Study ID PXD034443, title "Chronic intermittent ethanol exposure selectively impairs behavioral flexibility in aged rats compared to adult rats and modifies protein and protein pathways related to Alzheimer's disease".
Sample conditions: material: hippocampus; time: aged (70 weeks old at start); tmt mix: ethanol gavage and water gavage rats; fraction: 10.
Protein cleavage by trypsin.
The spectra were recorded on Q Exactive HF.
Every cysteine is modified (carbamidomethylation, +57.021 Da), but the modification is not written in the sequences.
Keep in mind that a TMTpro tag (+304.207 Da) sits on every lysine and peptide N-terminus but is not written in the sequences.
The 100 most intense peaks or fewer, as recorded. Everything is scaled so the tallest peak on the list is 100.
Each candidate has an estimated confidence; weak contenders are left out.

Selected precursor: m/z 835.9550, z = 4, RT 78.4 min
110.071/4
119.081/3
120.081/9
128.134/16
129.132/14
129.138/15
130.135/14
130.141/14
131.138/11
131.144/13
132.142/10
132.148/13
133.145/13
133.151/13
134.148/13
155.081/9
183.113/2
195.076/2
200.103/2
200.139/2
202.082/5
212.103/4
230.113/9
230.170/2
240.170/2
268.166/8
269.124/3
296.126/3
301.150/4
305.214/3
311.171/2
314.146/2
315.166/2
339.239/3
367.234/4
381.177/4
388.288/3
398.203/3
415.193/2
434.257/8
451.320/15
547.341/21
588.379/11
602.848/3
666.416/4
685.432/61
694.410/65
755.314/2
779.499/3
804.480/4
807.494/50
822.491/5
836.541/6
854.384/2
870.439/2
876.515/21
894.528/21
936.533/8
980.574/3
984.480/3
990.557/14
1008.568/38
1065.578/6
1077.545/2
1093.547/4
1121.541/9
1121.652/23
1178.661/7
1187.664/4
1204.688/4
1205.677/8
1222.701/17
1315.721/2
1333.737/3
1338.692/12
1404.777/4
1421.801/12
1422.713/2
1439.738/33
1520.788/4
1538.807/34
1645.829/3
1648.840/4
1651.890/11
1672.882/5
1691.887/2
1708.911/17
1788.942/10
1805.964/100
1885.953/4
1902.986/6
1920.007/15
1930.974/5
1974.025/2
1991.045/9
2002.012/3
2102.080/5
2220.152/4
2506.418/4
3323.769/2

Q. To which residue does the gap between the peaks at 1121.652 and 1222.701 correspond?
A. The gap equals 101.049 and corresponds to threonine (T), which has a residue mass of 101.048.

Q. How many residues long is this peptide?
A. 24 amino acid residues.

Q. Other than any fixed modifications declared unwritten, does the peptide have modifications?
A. Nope.

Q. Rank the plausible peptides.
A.
1) EIFISNITQANPGIVTCLENHPHK - 99%

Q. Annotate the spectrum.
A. 110.071 immonium H; 120.081 immonium F; 128.134 tag reporter; 129.132 tag reporter; 129.138 tag reporter; 130.135 tag reporter; 130.141 tag reporter; 131.138 tag reporter; 131.144 tag reporter; 132.142 tag reporter; 132.148 tag reporter; 133.145 tag reporter; 133.151 tag reporter; 134.148 tag reporter; 155.081 internal PG; 200.103 internal QA; 202.082 internal SN; 212.103 internal NP; 230.113 internal TQ; 268.166 internal PGI; 269.124 internal NPG; 301.150 internal TQA; 305.214 tag ion; 314.146 internal QAN; 315.166 internal ISN; 367.234 internal PGIV; 415.193 internal TQAN; 434.257 b1; 451.320 y1; 547.341 b2; 588.379 y2; 666.416 a3; 685.432 y3; 694.410 b3; 779.499 a4; 804.480 y4-H2O; 807.494 b4; 822.491 y4; 876.515 b5-H2O; 894.528 b5; 936.533 y5; 980.574 a6; 990.557 b6-H2O; 1008.568 b6; 1065.578 y6; 1121.652 b7; 1178.661 y7; 1204.688 b8-H2O; 1205.677 b8-NH3; 1222.701 b8; 1333.737 b9-NH3; 1338.692 y8; 1404.777 b10-NH3; 1421.801 b10; 1422.713 y9-NH3; 1439.738 y9; 1520.788 y10-H2O; 1538.807 y10; 1651.890 y11; 1672.882 b13-NH3; 1691.887 y12-NH3; 1708.911 y12; 1788.942 y13-NH3; 1805.964 y13; 1902.986 y14-NH3; 1920.007 y14; 1974.025 y15-NH3; 1991.045 y15; 2102.080 y16-NH3; 2220.152 y17